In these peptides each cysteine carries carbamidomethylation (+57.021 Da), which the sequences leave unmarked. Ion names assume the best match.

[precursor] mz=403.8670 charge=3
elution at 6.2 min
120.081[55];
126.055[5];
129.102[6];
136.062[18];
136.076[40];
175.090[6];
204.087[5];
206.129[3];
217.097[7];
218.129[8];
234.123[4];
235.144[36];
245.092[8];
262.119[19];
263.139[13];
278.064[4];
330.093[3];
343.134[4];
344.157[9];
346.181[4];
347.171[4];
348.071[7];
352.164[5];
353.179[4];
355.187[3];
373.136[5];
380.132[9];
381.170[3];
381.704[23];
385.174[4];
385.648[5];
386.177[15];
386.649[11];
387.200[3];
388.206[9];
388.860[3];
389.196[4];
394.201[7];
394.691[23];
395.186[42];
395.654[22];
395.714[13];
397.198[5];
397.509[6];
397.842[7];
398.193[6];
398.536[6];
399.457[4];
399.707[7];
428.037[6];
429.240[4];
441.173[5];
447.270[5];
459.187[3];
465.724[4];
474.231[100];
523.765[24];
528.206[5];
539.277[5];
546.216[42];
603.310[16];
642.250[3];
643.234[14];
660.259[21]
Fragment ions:
136.076,Y immonium
235.144,a2
263.139,b2
373.136,internal GDEA
388.206,y7^2+
398.193,precursor-NH3^3+
447.270,y4
474.231,y9^2+
523.765,y10^2+
546.216,b5-H2O
First choice: YVGDEAQSKRG, probability 90%
PTMs: none; Calculated monoisotopic mass: 1208.5786 Da; Precursor error: +0.5 ppm; Intensity explained: 36%; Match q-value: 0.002

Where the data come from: Sample: Homo sapiens. The sample: strain: A375; material: melanoma cells; extract: MHC class I immunopeptides (mild acid elution); method: Orbitrap Astral, data dependent acquisition. The samples were not digested with a protease. Method used for fragmentation: HCD.